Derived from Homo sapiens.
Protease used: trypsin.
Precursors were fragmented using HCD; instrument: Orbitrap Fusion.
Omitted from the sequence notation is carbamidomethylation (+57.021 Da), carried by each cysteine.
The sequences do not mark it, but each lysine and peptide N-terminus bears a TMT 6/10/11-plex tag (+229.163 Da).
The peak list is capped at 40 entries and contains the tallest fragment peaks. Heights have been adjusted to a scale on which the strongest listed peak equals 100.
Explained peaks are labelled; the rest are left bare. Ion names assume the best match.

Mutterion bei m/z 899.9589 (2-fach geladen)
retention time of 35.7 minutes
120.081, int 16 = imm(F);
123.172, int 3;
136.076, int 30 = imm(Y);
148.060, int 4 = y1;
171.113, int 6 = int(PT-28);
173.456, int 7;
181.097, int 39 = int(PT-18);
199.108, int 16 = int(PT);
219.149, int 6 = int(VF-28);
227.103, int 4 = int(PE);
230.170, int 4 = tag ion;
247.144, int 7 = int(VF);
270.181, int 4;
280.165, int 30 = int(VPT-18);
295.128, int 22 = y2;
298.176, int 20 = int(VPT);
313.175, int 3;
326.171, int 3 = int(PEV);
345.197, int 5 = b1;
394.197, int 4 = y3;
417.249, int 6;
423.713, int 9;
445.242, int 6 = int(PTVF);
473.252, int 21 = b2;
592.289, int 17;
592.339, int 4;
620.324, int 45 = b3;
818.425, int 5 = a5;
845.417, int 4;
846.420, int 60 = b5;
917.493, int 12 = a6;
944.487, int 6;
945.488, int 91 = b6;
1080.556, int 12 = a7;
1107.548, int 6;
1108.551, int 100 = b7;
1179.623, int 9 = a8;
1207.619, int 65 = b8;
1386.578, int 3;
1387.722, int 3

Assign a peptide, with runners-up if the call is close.
  DQFPEVYVPTVFE, firm, 99%